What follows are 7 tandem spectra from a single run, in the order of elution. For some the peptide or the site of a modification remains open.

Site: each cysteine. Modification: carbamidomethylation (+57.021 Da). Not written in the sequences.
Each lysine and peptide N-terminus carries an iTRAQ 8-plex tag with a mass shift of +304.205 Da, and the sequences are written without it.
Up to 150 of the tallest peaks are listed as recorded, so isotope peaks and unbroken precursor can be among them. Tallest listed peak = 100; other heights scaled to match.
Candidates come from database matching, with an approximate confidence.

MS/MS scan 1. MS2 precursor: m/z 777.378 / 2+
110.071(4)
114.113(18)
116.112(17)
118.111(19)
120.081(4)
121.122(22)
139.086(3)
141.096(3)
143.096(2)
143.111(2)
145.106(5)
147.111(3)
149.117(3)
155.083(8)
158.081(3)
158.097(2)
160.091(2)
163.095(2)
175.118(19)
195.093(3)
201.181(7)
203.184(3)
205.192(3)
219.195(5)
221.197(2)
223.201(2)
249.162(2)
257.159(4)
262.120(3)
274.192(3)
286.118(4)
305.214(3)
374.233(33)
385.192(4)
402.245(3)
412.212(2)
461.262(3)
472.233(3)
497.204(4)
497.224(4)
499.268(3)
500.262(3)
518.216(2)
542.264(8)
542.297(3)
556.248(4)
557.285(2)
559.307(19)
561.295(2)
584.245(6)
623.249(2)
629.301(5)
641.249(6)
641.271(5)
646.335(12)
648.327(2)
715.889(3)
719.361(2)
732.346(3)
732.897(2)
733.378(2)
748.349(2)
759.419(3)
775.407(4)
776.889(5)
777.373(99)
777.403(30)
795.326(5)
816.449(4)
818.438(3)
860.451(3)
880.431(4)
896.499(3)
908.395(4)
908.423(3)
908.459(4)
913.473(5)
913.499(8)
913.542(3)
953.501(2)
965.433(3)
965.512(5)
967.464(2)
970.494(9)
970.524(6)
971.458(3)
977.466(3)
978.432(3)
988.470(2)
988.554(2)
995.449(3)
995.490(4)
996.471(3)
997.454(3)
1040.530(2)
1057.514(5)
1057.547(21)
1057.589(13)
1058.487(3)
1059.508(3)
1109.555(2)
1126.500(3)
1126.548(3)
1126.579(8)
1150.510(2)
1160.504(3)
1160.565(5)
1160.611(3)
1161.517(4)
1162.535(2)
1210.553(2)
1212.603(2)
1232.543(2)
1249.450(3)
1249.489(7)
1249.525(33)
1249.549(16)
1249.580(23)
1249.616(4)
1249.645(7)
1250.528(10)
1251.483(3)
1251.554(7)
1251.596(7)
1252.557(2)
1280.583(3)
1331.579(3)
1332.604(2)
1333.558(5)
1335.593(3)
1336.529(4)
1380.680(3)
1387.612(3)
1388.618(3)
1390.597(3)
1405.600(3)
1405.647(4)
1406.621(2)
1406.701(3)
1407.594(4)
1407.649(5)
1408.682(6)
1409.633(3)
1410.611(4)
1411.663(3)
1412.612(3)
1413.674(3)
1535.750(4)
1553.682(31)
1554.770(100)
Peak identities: no assignments
Rank 1: unknown

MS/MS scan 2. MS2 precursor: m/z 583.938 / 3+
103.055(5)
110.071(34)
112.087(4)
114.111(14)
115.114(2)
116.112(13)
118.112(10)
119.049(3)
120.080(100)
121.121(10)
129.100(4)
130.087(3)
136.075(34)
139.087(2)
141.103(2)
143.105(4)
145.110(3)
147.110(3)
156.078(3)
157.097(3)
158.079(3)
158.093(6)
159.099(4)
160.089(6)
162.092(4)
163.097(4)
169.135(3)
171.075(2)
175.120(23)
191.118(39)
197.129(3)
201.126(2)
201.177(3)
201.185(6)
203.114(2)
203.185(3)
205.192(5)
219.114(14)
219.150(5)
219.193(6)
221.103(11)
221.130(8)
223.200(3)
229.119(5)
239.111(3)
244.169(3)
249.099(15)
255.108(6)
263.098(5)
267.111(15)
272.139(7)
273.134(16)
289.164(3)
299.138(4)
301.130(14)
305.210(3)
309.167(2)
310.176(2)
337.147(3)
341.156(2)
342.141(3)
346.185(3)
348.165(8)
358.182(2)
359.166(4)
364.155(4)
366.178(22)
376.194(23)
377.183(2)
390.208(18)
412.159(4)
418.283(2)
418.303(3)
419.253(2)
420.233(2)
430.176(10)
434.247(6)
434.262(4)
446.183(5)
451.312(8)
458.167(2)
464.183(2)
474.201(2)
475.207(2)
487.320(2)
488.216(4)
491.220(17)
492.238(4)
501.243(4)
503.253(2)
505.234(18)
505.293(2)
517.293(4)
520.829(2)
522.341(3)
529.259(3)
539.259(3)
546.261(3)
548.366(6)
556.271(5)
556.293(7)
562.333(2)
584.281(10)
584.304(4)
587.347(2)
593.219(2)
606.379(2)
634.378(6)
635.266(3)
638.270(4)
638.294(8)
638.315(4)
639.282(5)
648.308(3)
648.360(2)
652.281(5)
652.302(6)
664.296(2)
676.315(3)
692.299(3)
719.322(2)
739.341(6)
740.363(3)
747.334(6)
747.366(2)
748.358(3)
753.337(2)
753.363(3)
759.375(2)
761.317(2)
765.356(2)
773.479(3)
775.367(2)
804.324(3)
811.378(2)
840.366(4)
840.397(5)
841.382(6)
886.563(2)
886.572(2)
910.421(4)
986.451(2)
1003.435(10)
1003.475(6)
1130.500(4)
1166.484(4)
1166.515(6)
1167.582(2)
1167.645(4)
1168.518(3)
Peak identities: no assignments
Rank 1: unidentified

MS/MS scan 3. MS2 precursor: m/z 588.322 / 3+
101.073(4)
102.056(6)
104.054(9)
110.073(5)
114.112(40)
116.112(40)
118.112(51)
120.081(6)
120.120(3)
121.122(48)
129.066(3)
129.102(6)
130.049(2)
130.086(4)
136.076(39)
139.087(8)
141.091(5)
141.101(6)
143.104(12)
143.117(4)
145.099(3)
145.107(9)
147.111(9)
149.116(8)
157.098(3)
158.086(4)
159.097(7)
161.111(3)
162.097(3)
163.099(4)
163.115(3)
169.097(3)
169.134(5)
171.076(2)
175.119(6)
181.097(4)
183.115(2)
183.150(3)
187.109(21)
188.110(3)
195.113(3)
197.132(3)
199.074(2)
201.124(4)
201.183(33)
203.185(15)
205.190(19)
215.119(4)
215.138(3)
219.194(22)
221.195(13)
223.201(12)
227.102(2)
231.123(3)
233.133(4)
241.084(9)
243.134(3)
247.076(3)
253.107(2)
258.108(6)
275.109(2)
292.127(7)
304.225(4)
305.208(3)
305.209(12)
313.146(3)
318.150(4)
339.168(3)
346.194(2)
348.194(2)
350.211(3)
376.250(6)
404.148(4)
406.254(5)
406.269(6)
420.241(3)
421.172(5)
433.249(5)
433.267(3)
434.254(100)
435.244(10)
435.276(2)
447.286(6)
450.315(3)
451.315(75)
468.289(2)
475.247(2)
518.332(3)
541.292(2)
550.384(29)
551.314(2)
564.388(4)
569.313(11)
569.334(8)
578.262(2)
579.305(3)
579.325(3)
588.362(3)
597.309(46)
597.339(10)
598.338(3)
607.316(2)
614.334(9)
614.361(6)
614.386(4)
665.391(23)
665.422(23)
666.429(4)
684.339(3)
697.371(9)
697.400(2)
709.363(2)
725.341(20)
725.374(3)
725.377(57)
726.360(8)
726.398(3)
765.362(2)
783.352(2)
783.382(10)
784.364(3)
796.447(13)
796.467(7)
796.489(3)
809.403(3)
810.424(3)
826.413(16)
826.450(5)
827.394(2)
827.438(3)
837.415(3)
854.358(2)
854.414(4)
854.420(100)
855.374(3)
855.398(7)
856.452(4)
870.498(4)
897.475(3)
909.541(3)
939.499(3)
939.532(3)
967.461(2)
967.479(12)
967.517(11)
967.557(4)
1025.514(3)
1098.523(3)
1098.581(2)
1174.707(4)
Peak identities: no assignments
Rank 1: no confident match

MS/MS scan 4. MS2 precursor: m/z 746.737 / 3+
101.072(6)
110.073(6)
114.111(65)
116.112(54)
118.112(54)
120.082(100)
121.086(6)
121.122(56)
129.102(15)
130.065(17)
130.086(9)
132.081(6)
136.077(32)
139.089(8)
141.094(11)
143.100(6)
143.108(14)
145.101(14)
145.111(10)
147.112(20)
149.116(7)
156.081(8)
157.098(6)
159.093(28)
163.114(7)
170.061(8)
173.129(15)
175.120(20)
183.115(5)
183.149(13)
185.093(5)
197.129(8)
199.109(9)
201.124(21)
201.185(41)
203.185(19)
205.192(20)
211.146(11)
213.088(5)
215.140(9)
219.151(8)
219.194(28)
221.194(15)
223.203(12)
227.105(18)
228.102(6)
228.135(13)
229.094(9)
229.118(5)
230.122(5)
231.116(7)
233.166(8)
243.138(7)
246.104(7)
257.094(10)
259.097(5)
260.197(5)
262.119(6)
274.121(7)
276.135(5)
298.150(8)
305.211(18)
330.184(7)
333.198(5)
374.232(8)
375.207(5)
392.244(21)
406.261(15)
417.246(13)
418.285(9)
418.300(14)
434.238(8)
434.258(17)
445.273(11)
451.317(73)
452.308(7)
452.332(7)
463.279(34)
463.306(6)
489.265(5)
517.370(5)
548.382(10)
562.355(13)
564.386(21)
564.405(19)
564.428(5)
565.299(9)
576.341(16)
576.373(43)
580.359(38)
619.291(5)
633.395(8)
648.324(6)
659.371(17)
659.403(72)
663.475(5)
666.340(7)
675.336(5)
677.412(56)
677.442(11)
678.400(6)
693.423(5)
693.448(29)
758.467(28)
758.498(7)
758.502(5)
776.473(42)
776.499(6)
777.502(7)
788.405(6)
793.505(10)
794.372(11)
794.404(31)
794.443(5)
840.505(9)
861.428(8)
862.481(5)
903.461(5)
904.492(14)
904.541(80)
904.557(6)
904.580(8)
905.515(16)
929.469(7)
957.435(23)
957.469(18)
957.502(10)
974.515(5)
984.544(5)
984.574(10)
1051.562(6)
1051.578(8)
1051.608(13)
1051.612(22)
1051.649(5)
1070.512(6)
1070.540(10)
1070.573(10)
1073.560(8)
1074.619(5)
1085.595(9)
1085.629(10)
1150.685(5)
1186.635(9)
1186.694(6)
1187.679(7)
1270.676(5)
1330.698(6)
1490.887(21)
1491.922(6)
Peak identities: no assignments
Rank 1: no peptide assigned

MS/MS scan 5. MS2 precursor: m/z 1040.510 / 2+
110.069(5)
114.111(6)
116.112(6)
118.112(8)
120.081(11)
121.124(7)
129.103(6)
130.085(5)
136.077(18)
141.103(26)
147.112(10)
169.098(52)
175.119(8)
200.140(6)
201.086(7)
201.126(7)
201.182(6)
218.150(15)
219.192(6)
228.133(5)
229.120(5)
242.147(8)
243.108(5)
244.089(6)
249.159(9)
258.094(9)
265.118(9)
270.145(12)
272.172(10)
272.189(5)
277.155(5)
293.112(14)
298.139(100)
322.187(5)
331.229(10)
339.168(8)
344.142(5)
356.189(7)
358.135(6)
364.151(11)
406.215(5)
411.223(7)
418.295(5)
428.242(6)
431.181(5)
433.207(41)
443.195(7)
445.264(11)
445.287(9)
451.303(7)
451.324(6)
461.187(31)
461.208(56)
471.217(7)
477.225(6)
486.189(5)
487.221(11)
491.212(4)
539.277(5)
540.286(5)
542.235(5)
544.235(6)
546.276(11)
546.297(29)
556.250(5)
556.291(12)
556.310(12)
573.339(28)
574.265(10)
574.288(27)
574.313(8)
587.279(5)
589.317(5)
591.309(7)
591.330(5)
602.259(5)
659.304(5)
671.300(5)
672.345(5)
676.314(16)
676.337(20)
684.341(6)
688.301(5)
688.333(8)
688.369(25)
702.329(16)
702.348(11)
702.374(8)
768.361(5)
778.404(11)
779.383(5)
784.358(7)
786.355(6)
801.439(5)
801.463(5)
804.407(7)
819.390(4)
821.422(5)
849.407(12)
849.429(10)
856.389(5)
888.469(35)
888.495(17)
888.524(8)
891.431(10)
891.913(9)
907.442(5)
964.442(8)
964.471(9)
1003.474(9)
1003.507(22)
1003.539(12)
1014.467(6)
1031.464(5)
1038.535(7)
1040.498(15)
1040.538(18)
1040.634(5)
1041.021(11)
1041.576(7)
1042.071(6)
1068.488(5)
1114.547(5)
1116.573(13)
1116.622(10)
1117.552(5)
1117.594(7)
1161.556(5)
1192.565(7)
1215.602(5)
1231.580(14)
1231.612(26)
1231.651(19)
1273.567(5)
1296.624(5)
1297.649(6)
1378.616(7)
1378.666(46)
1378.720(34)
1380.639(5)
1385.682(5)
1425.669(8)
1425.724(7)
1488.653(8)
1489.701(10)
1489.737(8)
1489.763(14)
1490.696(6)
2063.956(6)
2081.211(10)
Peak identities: no assignments
Rank 1: no confident match

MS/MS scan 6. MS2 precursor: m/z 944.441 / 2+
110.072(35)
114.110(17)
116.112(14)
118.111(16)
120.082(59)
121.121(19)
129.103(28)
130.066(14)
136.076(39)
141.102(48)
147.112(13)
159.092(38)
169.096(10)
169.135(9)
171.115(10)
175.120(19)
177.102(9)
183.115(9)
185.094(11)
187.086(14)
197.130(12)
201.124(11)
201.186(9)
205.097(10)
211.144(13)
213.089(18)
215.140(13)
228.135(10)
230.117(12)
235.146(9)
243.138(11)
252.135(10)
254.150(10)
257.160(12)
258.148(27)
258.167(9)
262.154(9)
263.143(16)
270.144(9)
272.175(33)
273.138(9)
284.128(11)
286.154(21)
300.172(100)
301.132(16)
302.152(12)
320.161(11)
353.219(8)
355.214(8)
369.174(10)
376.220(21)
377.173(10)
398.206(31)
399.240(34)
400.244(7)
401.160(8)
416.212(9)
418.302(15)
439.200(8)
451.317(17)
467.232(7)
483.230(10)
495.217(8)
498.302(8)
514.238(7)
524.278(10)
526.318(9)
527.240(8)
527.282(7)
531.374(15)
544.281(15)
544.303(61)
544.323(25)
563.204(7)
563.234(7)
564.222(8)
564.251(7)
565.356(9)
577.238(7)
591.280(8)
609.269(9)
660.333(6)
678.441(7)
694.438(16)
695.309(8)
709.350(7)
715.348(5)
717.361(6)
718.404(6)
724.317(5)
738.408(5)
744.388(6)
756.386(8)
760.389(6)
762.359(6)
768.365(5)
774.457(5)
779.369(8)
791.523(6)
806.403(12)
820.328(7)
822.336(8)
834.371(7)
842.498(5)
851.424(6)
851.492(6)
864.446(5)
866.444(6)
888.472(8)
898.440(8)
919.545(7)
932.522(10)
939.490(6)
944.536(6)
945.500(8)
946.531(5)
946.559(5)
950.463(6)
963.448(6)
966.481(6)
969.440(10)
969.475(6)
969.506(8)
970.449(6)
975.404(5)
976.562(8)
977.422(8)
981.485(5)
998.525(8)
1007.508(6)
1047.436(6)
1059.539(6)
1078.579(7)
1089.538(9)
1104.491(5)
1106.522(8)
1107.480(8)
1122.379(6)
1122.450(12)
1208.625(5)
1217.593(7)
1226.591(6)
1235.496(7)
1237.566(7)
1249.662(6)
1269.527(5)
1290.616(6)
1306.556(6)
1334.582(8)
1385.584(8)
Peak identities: no assignments
Rank 1: unknown

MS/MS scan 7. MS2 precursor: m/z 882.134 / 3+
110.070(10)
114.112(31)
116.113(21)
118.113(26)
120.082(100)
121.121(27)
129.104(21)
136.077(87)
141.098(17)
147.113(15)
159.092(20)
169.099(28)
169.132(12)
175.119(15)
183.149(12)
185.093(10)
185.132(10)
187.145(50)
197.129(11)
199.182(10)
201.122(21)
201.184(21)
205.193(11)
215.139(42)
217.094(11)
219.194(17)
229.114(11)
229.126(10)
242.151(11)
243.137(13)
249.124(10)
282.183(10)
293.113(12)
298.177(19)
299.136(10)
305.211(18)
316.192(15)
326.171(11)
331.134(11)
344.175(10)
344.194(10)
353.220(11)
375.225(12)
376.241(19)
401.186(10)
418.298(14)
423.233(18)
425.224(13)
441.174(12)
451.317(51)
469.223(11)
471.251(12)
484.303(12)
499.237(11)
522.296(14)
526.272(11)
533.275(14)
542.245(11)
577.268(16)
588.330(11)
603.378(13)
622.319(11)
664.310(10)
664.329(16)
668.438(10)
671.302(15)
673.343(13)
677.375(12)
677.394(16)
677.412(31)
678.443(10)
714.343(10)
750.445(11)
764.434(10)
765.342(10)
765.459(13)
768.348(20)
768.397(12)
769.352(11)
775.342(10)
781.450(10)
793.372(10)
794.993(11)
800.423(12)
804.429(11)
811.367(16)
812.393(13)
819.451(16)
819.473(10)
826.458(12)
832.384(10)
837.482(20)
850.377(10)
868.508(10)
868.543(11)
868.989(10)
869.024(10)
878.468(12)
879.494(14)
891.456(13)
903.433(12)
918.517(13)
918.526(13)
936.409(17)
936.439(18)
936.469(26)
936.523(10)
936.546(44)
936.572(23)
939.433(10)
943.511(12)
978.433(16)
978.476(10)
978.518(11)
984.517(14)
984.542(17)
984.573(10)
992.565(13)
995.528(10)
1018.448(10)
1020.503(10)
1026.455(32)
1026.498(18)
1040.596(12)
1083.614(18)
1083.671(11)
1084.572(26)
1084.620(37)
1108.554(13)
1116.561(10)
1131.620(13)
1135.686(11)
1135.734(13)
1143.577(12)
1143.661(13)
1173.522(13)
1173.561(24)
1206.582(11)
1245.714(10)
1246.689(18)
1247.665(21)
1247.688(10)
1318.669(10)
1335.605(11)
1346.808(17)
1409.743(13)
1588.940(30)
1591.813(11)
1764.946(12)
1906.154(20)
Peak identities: no assignments
Rank 1: unassigned

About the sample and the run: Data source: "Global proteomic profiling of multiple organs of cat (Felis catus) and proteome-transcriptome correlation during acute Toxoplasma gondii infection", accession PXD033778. The analysed material came from Felis catus. Proteolysis: trypsin. Run on TripleTOF 5600.